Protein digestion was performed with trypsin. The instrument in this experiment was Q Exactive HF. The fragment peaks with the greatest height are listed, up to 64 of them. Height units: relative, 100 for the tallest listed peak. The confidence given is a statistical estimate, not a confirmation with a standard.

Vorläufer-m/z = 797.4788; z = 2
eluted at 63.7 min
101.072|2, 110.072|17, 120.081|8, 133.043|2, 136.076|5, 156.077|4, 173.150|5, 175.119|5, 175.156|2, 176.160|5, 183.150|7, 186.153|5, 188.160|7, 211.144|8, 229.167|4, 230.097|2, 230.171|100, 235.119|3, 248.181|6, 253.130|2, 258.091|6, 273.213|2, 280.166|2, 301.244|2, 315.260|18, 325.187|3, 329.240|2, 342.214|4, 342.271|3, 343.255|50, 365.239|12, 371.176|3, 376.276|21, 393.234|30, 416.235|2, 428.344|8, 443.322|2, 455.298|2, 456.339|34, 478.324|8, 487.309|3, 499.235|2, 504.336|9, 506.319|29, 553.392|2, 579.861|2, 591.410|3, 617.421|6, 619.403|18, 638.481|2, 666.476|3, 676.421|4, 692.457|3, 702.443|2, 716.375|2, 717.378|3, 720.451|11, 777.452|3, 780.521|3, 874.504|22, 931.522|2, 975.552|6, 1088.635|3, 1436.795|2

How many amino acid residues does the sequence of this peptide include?
Its length is 9 residues.

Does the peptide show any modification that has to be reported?
Modified: yes (a TMT 6/10/11-plex tag on the N-terminus, carbamidomethylation on C6 and a TMT 6/10/11-plex tag on K9).

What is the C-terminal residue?
K, that is, lysine.

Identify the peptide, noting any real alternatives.
(tmt)-YLLTPC(cam)LQK(tmt) [99%]

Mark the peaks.
y1 = 376.276 | y2 = 504.336 | y3 = 617.421 | y4 = 777.452 | y5 = 874.504 | y6 = 975.552 | y7 = 1088.635 | b1 = 393.234 | b2 = 506.319 | b3 = 619.403 | b4 = 720.451 | y2-NH3 = 487.309 | b4-H2O = 702.443 | a1 = 365.239 | a2 = 478.324 | a3 = 591.410 | a4 = 692.457 | internal PC(cam)L = 371.176 | internal PC(cam)LQ = 499.235 | immonium Q = 101.072 | immonium C(cam) = 133.043 | immonium Y = 136.076 | tag ion = 230.171

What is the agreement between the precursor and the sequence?
From the calculated m/z, 797.4756, an error of +4.1 ppm follows.

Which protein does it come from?
Proteasome assembly chaperone 2 (Psmg2, Q9EST4), residues 141 to 149.

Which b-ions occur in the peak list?
b1, b2, b3 and b4.

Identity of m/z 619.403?
For m/z 619.403, the assignment is b3: the first 3 residues (YLL), charge 1+.